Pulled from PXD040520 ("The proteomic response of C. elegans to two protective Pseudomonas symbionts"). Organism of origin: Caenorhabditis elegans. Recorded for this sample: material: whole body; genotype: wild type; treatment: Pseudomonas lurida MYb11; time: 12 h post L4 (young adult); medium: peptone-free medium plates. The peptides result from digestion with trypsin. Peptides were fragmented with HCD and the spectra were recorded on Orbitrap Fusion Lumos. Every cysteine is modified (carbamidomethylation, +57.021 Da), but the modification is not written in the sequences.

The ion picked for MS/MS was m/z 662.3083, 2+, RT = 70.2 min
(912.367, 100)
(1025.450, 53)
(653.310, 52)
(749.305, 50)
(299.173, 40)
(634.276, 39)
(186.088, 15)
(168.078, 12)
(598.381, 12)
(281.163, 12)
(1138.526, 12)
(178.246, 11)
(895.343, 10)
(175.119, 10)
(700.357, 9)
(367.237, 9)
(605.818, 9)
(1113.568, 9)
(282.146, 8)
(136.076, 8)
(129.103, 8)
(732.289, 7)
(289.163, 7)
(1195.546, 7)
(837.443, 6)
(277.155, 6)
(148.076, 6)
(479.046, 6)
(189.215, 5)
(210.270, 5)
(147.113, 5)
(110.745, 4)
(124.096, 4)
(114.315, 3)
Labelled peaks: 175.119 -> y1 | 289.163 -> y2 | 634.276 -> y5 | 749.305 -> y6 | 912.367 -> y7 | 1025.450 -> y8 | 1138.526 -> y9 | 1195.546 -> y10 | 186.088 -> b2 | 299.173 -> b3 | 895.343 -> y7-NH3 | 168.078 -> b2-H2O | 281.163 -> b3-H2O | 282.146 -> b3-NH3 | 653.310 -> p-H2O 2+ | 277.155 -> int LY | 136.076 -> imm. Y
Best candidate: QGLLYDNCANR
Confidence: 0.99
Other contenders: none close
Mods: only the fixed ones | Precursor mass error: -1.3 ppm | Explained intensity: 79% | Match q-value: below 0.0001 | Protein match: Protein pid-3 (pid-3, O76616) | Position in protein: 116-126 | Taxon: Caenorhabditis elegans | Observed mass: 1322.602 Da | Order not fixed by the main ion series: N7-A9